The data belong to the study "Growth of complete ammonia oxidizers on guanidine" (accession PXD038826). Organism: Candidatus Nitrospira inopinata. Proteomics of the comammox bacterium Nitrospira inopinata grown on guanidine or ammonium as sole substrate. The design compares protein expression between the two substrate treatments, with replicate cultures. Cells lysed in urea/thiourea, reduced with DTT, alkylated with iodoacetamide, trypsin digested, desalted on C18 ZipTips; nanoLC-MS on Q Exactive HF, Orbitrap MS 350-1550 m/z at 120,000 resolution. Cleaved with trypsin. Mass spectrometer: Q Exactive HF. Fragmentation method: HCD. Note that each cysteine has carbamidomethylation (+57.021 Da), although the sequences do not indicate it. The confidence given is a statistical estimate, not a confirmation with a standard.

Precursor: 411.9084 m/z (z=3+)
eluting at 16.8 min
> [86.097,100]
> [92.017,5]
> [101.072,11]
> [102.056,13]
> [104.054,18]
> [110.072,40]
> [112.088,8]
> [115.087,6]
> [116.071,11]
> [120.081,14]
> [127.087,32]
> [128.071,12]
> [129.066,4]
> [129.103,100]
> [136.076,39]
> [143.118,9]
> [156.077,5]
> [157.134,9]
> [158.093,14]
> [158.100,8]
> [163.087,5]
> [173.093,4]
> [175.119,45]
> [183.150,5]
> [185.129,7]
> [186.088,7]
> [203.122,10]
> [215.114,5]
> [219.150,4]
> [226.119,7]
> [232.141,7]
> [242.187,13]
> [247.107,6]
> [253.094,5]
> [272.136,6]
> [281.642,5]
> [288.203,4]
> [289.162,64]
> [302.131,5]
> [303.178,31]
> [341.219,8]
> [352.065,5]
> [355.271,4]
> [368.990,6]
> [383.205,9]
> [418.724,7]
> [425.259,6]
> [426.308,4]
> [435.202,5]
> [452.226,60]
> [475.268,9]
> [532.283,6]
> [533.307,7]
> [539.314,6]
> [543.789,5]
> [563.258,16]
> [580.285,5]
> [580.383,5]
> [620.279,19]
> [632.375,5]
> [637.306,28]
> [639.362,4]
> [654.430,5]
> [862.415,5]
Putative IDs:
1. LKLAK[Carbamyl]GQYGGR (favoured)
2. [Carbamyl]-LKLAKGQYGGR (outside chance)
From protein: Large ribosomal subunit protein bL20 (rplT, A0A0S4KP60)
Residues: 18-28
Observed mass: 1232.703 Da
Fragment assignments for the leading candidate: imm. L/I 86.097, imm. Q 101.072, imm. R-NH3 112.088, imm. Y 136.076, int. LA-CO 157.134, y1-NH3 158.093, y1 175.119, int. LA 185.129, int. GQ 186.088, y2-NH3 215.114, y2 232.141, b2 242.187, y3-NH3 272.136, y3 289.162, b3 355.271, b4 426.308, y4-NH3 435.202, y4 452.226, y5-NH3 563.258, y5 580.285, b5-NH3 580.383, y6-NH3 620.279, y6 637.306, b6 654.430, y8-NH3 862.415